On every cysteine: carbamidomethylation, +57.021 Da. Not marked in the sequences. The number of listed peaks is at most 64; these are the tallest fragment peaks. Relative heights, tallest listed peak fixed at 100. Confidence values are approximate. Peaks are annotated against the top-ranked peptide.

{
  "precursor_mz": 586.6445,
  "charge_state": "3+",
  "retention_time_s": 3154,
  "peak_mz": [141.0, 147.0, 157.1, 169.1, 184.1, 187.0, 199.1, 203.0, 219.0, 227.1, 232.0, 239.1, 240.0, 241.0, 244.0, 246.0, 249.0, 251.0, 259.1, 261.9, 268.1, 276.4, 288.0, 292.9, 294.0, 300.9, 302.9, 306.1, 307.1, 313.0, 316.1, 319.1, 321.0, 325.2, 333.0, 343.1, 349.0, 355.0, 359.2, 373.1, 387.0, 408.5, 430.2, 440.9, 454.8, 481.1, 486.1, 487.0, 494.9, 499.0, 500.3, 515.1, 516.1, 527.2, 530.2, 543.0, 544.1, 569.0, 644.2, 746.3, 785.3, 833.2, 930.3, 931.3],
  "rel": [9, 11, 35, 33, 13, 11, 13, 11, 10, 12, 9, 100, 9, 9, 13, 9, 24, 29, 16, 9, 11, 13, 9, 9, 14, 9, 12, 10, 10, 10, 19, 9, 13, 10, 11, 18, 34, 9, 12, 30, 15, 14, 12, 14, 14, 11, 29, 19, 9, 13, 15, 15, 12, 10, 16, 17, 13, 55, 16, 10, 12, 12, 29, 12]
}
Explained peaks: 147.0 -> y1; 157.1 -> a2; 373.1 -> y3; 500.3 -> b5; 530.2 -> y10^2; 746.3 -> y7; 833.2 -> y8; 930.3 -> y9; 931.3 -> y9 iso1
Call: ALPAFAQEPSSASKPEK
Reliability: 0.99
Next best: none found
Chemical formula: C78H124N20O26 | Mass error: +6.9 ppm | Cleavages seen: 7 of 16 | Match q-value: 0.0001 | Stretches of unproven order: A1-F5, A6-Q7, S11-K14, P15-E16

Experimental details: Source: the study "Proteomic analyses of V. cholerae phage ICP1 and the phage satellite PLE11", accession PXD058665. Species in the dataset: Vibrio cholerae O1 biovar El Tor str. N16961 and Vibrio phage ICP1_2006_E. The study asks whether the phage satellite PLE11 builds hybrid tails from its own and ICP1 phage tail proteins. Purified virions from ICP1 infection of PLE-negative Vibrio cholerae (ICP1 virions) and of PLE11-positive V. cholerae (PLE11 virions) were analysed by gel-based proteomics to find their structural protein composition. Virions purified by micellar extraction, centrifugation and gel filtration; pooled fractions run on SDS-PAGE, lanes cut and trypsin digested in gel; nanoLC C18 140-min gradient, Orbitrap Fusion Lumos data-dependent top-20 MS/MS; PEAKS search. Sample details: strain: ICP1_2006_Dha_E deltaCRISPR deltacas2-3; material: purified ICP1 virions; genotype: PLE-negative host; treatment: infection with ICP1_2006_Dha_E deltaCRISPR deltacas2-3 at MOI 2.5. Protein digestion was performed with trypsin. Fragment spectra were generated by HCD and measured on Orbitrap Fusion Lumos. Fragment m/z values are accurate only to about 0.5.